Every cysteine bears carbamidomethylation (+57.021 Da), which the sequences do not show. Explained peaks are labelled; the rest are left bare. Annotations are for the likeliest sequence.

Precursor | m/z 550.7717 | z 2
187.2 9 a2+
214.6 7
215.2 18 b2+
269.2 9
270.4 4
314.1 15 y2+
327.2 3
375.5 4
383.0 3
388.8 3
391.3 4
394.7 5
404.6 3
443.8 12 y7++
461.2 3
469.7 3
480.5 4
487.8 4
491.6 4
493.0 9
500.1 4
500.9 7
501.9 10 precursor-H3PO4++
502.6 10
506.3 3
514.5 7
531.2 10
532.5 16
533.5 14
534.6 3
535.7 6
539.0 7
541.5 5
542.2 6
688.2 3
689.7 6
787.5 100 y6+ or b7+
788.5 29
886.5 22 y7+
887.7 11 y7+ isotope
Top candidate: ITVERSTS[Phospho]K 50%; ITVERS[Phospho]TSK 25%; ITVERST[Phospho]SK 10%
Positional isomers that this scan does not fully resolve.
Protein: Putative F-box protein At1g33530 (At1g33530, Q9C800); Species: Arabidopsis thaliana; Precursor neutral mass: 1099.529 Da

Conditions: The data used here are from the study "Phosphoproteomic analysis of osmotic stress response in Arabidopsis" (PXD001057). The sample material stems from Arabidopsis thaliana. The study identifies Arabidopsis proteins whose phosphorylation changes quickly after hyperosmotic stress (5 min of 0.3 M mannitol). Discovery runs used reciprocal 15N metabolic labeling, each run mixing a treated and a control sample. SCX fractions of the soluble fraction were TiO2-enriched and analysed on an LTQ Orbitrap; targeted SRM validation was done separately. The instrument in this experiment was LTQ Orbitrap. Expect fragment mass errors of up to 0.5 m/z.